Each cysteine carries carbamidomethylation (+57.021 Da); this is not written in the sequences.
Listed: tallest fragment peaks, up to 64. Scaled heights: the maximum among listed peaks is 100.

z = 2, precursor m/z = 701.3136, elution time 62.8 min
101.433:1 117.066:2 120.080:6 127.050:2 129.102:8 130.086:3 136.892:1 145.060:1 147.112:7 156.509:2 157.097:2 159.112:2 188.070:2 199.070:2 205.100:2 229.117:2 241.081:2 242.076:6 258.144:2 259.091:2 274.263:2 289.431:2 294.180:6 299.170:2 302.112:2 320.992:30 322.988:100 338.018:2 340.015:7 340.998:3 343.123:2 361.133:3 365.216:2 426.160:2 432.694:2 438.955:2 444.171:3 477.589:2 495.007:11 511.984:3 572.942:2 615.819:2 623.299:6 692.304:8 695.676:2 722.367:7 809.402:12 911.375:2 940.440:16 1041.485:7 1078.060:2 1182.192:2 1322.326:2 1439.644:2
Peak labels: 117.066 -> a2, 120.080 -> imm. F, 127.050 -> b2-H2O, 129.102 -> y1-H2O, 130.086 -> y1-NH3, 145.060 -> b2, 147.112 -> y1, 242.076 -> b3-H2O, 294.180 -> y2, 343.123 -> b4-H2O, 361.133 -> b4, 365.216 -> y3, 444.171 -> b5-H2O, 623.299 -> y5, 692.304 -> parent-H2O(2+), 722.367 -> y6, 809.402 -> y7, 940.440 -> y8, 1041.485 -> y9
Best candidate: GSDTTMSVEEAFK
Estimated confidence: 0.99
Chemical formula: C58H92N14O24S
Calculated mass: 1400.6130 Da
Explained intensity: 34%
Backbone bonds with an ion: 9 of 12
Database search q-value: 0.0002
From protein: Bm3952, isoform b (Bm1_41005, A0A0H5SCA5)
Position in protein: 41-53
Species: Brugia malayi
Measured neutral mass: 1400.613 Da
Order not fixed by the main ion series: G1-S2, D3-T4

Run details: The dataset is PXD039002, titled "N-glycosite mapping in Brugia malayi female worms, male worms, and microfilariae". Derived from Brugia malayi. Sample conditions: material: whole worms; time: adult female; treatment: PNGase F deglycosylation in 18O water; extract: total tryptic peptides (no enrichment). The enzyme used for digestion was trypsin. Setup: Q Exactive, HCD.